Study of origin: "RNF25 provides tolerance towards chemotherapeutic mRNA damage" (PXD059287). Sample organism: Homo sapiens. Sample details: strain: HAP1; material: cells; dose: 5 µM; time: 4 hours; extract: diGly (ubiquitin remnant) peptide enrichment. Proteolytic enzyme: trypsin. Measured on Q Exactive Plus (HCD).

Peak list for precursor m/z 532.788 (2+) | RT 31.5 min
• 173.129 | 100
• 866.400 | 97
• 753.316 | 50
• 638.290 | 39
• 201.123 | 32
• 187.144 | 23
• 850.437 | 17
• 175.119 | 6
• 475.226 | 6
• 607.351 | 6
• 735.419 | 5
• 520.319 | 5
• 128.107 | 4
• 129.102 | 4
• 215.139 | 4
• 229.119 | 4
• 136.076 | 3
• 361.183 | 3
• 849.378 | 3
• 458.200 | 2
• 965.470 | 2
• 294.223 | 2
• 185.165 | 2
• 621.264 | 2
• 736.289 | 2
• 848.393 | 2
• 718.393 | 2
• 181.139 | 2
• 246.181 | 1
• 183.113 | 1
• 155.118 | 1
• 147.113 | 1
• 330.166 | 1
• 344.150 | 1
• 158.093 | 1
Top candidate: TLDQSPELR(+6.02) 90%
Modifications: a heavy SILAC label on R9
Elemental formula: C38[13C]6H75N13O17
Theoretical neutral mass: 1063.5605 Da
Species: Homo sapiens
Precursor neutral mass: 1063.561 Da
Residues the ladder does not order: T1-L2, P6-E7
Ions assigned: 181.139 = y1+, 294.223 = y2+, 520.319 = y4+, 607.351 = y5+, 850.437 = y7+, 215.139 = b2+, 330.166 = b3+, 187.144 = a2+